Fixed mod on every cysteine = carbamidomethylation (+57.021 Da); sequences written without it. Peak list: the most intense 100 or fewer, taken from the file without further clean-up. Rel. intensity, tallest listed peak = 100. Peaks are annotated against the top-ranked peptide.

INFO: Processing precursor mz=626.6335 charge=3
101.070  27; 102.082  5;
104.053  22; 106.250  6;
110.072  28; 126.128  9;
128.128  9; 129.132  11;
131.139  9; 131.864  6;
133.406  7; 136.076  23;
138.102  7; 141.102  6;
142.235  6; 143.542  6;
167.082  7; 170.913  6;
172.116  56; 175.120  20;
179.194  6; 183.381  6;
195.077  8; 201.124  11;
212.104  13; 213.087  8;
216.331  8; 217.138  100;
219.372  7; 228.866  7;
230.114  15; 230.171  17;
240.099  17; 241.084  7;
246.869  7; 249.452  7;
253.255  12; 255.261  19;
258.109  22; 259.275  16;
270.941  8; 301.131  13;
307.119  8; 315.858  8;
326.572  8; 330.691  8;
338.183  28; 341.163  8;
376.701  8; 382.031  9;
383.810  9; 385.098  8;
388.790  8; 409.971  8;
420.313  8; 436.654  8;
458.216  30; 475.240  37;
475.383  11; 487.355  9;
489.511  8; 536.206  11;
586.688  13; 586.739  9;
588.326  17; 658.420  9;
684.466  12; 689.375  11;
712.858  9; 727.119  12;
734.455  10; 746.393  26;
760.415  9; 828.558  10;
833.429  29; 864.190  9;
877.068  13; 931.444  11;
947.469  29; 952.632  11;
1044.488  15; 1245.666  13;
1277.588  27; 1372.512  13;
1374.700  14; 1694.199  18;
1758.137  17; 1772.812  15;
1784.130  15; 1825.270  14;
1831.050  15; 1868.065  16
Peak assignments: {"175.12": "y1 +R", "338.18": "y2 +Y", "475.24": "y3 +H", "588.33": "y4 +I", "689.38": "y5 +T", "746.39": "y6 +G", "833.43": "y7 +S", "947.47": "y8 +N", "1277.59": "y11 +DTN", "458.22": "y3-17", "1044.49": "y9-17", "217.14": "a2", "101.07": "Q immonium", "104.05": "M immonium", "110.07": "H immonium", "136.08": "Y immonium"}
ID: MIQEVDTNNSGTIHYR, 0.99
Monoisotopic mass: 1876.8738 Da | Intensity explained: 36% | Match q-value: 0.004 | Protein match: Allograft inflammatory factor 1 (MGAL_10B047657, A0A8B6C981) | Taxon: Mytilus galloprovincialis | Order not shown by the fragments: M1-V5, D6-N8

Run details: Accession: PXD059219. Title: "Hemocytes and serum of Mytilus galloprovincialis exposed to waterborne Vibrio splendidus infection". Biological source: Mytilus galloprovincialis. The sample: run type: fraction series; material: hemocytes; tmt mix: 5 control and 5 Vibrio splendidus infected pools; fraction: high pH fraction 2. Cleavage enzyme: trypsin. Measured on LTQ Orbitrap Elite.